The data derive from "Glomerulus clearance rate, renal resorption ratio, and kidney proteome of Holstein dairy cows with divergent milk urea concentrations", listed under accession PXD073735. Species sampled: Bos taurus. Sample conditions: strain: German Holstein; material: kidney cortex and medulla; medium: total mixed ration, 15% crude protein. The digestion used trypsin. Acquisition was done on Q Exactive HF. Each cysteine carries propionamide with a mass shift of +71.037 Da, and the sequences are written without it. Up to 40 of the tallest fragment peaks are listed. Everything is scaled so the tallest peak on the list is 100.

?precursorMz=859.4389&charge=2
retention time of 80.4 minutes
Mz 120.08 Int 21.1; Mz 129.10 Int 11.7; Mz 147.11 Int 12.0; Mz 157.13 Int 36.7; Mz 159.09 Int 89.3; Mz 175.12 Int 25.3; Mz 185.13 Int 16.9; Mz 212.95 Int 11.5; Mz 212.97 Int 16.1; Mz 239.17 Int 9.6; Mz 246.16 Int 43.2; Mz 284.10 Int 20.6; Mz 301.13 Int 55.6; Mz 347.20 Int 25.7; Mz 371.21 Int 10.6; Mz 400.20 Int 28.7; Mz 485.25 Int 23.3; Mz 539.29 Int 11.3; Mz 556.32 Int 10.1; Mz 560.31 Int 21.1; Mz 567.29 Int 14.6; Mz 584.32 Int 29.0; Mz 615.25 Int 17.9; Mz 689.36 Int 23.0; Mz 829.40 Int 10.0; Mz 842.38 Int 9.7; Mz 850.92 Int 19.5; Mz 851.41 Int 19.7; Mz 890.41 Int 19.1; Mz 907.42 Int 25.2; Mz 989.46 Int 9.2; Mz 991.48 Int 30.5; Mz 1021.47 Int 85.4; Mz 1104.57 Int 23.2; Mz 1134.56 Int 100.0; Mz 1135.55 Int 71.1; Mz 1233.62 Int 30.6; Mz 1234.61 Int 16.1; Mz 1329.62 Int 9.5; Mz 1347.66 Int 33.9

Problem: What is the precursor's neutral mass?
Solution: 1716.863 Da, from (m/z − 1.00728) × 2.

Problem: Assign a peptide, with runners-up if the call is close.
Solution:
* AIWNVINW[Dioxidation]ENVTAR: 90%

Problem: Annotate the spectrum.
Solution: y9 at 1134.56 | imm W at 159.09 | y8 at 1021.47 | int. WN at 301.13 | y2 at 246.16 | a2 at 157.13 | y11 at 1347.66 | y10 at 1233.62 | b5 at 584.32 | int. WNV at 400.20 | y3 at 347.20 | y1 at 175.12 | y7 at 907.42 | b4 at 485.25 | y6 at 689.36 | y5 at 560.31 | p-NH3++ at 850.92 | y7-NH3 at 890.41 | b2 at 185.13 | b5-NH3 at 567.29 | b3 at 371.21 | a5 at 556.32

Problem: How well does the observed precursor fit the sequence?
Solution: m/z (calc) = 859.4365; error = +2.8 ppm.

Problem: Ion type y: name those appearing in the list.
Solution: y1, y2, y3, y5, y6, y7, y8, y9, y10 and y11.